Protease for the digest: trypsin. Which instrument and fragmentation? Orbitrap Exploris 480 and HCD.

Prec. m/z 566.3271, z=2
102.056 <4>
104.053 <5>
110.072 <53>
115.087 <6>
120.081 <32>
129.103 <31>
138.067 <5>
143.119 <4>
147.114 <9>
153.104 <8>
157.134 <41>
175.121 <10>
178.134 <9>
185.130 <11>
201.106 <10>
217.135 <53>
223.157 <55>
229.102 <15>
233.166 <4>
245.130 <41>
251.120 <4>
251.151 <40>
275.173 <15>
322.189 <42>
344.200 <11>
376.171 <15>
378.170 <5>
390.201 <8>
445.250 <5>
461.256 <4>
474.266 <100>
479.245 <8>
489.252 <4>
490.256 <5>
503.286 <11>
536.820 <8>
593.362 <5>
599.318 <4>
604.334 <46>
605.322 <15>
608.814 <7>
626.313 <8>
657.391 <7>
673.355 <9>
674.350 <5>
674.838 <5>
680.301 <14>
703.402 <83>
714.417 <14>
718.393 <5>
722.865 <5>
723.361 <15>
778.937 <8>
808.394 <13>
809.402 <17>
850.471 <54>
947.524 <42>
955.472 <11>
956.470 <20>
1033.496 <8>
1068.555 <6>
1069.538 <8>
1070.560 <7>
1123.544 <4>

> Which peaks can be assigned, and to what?
120.081 imm F; 129.103 y1-H2O; 147.114 y1; 157.134 a2; 185.130 b2; 275.173 y3; 344.200 int(PFV); 390.201 y4; 445.250 int(PFVT); 474.266 y9++; 503.286 y5; 604.334 y6; 673.355 int(PFVTID); 703.402 y7; 850.471 y8; 947.524 y9

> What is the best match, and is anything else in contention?
#1 ALPFVTIDGAK (almost certain, 99%)
Likely interfering peptide: HLPMFLFKDQDFR, 3+, precursor 565.29. Ions: 175.121 y1; 251.151 b2; 322.189 y2; 479.245 b4; 626.313 b5; 680.301 y5; 808.394 y6; 955.472 y7; 1068.555 y8